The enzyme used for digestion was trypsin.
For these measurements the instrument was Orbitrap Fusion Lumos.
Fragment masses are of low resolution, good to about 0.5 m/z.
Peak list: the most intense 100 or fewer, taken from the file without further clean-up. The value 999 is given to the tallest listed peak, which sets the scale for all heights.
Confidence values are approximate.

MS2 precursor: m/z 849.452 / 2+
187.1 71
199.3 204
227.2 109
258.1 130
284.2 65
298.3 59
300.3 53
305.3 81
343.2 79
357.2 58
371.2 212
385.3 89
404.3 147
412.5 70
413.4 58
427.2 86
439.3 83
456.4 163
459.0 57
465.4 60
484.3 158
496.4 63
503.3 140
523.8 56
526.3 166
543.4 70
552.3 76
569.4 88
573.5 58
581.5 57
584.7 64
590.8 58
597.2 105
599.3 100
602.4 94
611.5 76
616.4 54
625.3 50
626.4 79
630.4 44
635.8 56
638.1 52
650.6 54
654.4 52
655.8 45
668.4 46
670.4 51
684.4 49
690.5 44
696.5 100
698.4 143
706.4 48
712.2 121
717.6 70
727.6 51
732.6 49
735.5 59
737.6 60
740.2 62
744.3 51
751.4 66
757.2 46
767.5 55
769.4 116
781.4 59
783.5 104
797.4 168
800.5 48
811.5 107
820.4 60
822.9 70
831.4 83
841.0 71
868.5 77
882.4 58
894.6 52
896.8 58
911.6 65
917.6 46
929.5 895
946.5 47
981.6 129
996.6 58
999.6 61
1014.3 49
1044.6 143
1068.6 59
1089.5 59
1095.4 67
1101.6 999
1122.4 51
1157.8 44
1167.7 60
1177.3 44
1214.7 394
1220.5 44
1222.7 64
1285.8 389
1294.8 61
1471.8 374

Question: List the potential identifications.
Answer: LIGEALGDPDDVVVASK
Probability correct: 99%

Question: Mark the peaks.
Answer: 305.3 (y3), 404.3 (y4), 503.3 (y5), 602.4 (y6), 717.6 (y7), 929.5 (y9), 1044.6 (y10), 1101.6 (y11), 1214.7 (y12), 1285.8 (y13), 1471.8 (y15), 227.2 (b2), 284.2 (b3), 484.3 (b5), 654.4 (b7), 769.4 (b8), 981.6 (b10), 1294.8 (b13), 911.6 (y9-18), 751.4 (b8-18), 199.3 (a2), 385.3 (a4), 569.4 (a6), 626.4 (a7), 456.4 (a5 or y9-18^2)

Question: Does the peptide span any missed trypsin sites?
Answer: No site was missed.